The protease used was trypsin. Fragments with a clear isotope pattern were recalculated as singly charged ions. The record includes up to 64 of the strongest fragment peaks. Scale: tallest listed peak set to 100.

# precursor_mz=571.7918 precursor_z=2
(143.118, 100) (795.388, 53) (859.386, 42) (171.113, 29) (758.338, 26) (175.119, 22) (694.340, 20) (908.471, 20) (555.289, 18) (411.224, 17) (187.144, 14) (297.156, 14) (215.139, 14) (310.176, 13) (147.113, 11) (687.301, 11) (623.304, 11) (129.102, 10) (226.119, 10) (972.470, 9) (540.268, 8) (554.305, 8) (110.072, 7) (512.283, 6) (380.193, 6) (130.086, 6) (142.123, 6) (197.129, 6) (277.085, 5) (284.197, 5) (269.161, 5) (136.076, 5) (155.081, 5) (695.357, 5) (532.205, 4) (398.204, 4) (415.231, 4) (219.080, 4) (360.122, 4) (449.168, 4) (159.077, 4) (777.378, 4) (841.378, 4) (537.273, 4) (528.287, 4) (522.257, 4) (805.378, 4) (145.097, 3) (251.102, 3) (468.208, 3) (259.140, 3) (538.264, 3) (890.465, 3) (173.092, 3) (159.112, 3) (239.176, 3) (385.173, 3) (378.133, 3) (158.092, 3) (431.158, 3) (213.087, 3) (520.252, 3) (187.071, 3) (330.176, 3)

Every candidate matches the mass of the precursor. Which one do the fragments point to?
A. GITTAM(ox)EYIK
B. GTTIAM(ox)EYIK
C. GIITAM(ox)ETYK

C, which is GIITAM(ox)ETYK. b and y ions matched in the spectrum: 3 for A, 2 for B and 10 for C.

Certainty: 99%
Assigned peaks: 147.11 is y1; 310.18 is y2; 411.22 is y3; 540.27 is y4; 687.30 is y5; 758.34 is y6; 859.39 is y7; 972.47 is y8; 171.11 is b2; 284.20 is b3; 129.10 is y1-18; 130.09 is y1-17; 522.26 is y4-18; 623.30 is y5-64; 694.34 is y6-64; 795.39 is y7-64; 841.38 is y7-18; 908.47 is y8-64; 143.12 is a2; 145.10 is int TA-28; 155.08 is int TA-18; 173.09 is int TA; 187.14 is int IT-28; 197.13 is int IT-18; 215.14 is int IT; 219.08 is int AM(ox); 277.09 is int M(ox)E; 360.12 is int M(ox)ET-18; 378.13 is int M(ox)ET; 449.17 is int TAM(ox)E; 136.08 is Imm-Y